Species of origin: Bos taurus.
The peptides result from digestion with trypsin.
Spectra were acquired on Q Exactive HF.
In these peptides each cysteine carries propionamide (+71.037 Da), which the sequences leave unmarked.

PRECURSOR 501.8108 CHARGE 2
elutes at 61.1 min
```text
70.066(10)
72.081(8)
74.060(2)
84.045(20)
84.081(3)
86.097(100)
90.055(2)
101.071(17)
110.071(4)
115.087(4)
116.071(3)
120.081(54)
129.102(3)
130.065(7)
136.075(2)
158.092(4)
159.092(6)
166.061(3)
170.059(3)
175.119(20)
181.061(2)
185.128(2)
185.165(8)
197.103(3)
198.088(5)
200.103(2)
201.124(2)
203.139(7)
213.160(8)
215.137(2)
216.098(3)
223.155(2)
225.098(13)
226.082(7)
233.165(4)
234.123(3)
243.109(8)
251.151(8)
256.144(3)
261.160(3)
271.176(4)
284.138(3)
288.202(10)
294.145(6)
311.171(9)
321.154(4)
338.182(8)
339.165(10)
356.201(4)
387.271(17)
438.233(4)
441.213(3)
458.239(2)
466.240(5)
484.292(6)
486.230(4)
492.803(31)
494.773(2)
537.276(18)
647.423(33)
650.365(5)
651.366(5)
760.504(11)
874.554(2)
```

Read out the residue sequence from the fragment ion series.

Since the precursor at m/z 501.8108 has charge 2+, its neutral mass is 1001.607 Da.

y fragments, read from the C-terminus, starting with one water and one proton (19.018):
y1 175.119: +156.101 = R
y2 288.202: +113.083 = L/I
y3 387.271: +99.069 = V
y5 647.423: +260.152 = a gap that could be F + L/I
y6 760.504: +113.081 = L/I
y7 874.554: +114.050 = N
Step from the last y ion to MH+: 128.06 = Q

So far the sequence reads QNL(260.152 Da)VLR, with masses in place of the unread parts. Read L as L or I.

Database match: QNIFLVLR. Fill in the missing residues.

Gap 260.152 -> FL (260.152)
The peptide's calculated mass is 1001.602 Da.

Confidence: near certain
Identified fragments: 175.119 y1; 288.202 y2; 387.271 y3; 647.423 y5; 760.504 y6; 874.554 y7; 243.109 b2; 158.092 y1-NH3; 271.176 y2-NH3; 225.098 b2-H2O; 226.082 b2-NH3; 338.182 b3-H2O; 339.165 b3-NH3; 486.230 b4-NH3; 101.071 a1; 492.803 parent-H2O++; 185.165 int(LV-CO); 213.160 int(LV); 233.165 int(IF-CO); 261.160 int(IF); 72.081 Imm-V; 84.045 Imm-Q-NH3; 86.097 Imm-L/I; 120.081 Imm-F